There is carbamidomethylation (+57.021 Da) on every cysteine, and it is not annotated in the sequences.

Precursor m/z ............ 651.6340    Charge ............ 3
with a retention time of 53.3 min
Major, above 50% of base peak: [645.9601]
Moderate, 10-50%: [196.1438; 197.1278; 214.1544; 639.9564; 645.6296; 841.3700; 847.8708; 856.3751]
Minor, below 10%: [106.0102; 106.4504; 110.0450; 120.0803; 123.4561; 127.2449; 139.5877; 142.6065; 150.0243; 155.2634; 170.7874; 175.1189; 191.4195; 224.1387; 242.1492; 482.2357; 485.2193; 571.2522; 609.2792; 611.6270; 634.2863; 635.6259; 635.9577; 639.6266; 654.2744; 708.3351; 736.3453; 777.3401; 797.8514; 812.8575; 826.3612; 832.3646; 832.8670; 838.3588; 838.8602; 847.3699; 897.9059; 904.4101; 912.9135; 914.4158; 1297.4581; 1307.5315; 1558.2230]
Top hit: QLSAFVPSFVMPEYGSR with a calcium ion in place of two protons (+37.947 Da); the site is not settled
Probability: 0.35
Alternatives: another sequence or form (prob. 0.65)
Interpreted peaks:
m/z 175.1189: y1
m/z 482.2357: y4
m/z 1307.5315: y11
m/z 654.2744: y11++
m/z 777.3401: y13++
m/z 812.8575: y14++
m/z 856.3751: y15++
m/z 571.2522: y15+++
m/z 912.9135: y16++
m/z 242.1492: b2
m/z 847.3699: y15-H2O++
m/z 847.8708: y15-NH3++
m/z 904.4101: y16-NH3++
m/z 224.1387: b2-H2O
m/z 214.1544: a2
m/z 645.6296: precursor-H2O+++
m/z 645.9601: precursor-NH3+++
m/z 197.1278: int. VP
m/z 120.0803: immonium F

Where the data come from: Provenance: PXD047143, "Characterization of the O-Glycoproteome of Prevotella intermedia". The origin of the sample is Prevotella intermedia ATCC 25611 = DSM 20706. Sample details: strain: ATCC 25611. Peptides were produced with trypsin as the protease. Source instrument: Orbitrap Fusion Lumos.